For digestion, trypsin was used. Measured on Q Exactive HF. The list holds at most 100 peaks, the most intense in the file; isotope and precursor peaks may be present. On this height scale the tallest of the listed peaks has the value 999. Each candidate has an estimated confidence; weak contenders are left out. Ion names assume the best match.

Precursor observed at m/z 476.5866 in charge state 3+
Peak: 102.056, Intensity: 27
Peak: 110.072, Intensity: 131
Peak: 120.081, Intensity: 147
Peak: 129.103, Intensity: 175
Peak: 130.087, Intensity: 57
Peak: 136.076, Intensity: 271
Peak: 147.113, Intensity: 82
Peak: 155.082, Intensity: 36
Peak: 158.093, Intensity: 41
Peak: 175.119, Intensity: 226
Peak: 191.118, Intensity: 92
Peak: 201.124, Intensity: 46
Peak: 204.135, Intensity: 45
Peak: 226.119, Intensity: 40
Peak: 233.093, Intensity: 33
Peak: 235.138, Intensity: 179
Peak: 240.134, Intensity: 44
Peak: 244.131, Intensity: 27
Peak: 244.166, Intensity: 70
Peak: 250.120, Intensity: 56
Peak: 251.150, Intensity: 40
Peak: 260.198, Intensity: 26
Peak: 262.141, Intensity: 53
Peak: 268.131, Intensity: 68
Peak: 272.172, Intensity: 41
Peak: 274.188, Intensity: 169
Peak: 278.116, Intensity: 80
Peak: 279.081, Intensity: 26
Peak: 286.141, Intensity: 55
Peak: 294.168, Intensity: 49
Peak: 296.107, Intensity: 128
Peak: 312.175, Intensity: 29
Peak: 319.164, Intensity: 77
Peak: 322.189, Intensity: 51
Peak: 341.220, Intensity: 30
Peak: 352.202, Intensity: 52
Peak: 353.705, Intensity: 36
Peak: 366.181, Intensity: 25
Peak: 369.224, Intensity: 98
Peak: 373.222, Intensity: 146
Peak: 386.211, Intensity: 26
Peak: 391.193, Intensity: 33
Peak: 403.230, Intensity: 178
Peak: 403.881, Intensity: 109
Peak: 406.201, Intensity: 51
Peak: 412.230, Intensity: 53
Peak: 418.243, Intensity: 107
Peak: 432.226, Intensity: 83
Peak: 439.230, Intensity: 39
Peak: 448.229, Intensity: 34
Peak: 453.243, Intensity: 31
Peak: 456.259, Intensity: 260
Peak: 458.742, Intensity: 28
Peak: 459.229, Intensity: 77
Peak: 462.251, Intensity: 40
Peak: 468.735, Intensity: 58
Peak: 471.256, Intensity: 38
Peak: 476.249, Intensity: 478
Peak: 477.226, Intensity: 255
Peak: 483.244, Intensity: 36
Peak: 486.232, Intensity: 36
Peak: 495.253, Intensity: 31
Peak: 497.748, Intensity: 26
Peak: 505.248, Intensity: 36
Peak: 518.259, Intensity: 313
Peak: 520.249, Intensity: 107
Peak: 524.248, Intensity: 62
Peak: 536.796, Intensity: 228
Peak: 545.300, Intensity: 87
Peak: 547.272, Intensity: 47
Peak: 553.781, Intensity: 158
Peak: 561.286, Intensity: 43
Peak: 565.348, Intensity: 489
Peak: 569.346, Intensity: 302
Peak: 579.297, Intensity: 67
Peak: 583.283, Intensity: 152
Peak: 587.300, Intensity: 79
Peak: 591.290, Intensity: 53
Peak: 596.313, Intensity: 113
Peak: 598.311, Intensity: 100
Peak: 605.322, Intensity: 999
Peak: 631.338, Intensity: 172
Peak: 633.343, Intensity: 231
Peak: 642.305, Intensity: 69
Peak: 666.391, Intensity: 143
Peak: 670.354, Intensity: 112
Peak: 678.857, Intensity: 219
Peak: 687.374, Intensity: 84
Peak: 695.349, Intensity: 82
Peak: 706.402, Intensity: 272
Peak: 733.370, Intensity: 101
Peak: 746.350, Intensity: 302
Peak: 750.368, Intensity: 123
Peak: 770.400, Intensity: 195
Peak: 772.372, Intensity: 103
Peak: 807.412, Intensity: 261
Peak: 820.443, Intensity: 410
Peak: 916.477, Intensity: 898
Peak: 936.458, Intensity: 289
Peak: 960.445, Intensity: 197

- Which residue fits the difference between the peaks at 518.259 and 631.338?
  Observed 113.079, residue mass 113.084, matched to leucine or isoleucine (L/I).

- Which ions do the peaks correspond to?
  175.119: y1 +R
274.188: y2 +V
403.230: y3 +E
518.259: y4 +D
631.338: y5 +L
916.477: y8 +PST
458.742: y8^2
536.796: y9^2 +R
605.322: y10^2 +H
403.881: y10^3
678.857: y11^2 +F
158.093: y1-NH3
596.313: y10-H2O^2
495.253: b4-NH3
191.118: a2
268.131: int PST-H2O
286.141: int PST
102.056: immonium E
110.072: immonium H
120.081: immonium F

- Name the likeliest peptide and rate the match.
  AFHRPSTLDEVR (99%)